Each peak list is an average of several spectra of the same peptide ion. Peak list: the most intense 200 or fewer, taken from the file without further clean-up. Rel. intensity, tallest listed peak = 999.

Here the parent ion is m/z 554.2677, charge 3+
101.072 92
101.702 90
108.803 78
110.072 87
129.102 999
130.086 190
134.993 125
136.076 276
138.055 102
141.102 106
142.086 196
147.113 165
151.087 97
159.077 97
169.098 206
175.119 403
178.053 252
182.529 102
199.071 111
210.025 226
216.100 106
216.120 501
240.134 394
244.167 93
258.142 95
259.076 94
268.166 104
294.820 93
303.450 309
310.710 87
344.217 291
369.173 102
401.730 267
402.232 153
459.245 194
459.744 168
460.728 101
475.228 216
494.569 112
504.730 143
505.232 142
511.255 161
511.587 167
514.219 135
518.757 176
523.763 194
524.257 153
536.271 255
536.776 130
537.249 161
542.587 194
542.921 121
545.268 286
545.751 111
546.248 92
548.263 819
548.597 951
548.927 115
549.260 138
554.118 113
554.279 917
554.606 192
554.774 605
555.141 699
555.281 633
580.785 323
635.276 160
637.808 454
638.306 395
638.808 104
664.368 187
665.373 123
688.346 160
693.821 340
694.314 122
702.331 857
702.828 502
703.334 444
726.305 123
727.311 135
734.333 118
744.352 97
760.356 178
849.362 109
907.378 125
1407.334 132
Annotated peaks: 175.119 (y1) | 344.217 (y6^2) | 401.730 (y7^2) | 459.245 (y8^2) | 523.763 (y9^2) | 580.785 (y10^2) | 637.808 (y11^2) | 702.331 (y12^2) | 511.255 (y13^3) | 258.142 (b2) | 693.821 (y12-17^2) | 240.134 (b2-18) | 369.173 (b3-18) | 726.305 (b6-18) | 548.263 (prec-18^3) | 548.597 (prec-17^3) | 402.232 (y7^2 M+1) | 459.744 (y8^2 M+1) | 511.587 (y13^3 M+1) | 524.257 (y9^2 M+1) | 548.927 (prec-17^3 M+1) | 549.260 (prec-17^3 M+2) | 638.306 (y11^2 M+1) | 638.808 (y11^2 M+2) | 694.314 (y12-17^2 M+1) | 702.828 (y12^2 M+1) | 703.334 (y12^2 M+2)
Candidate: EKENNEDDATRLAR, 0.99
PTMs: none
Chemical formula: C65H109N23O28
Matched intensity: 41%
Backbone bonds with an ion: 9 of 13
Protein match: Tail-specific protease (prc, P23865)
Residues the ladder does not order: A9-A13

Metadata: organism=Escherichia coli. Ion dissociation was performed by HCD.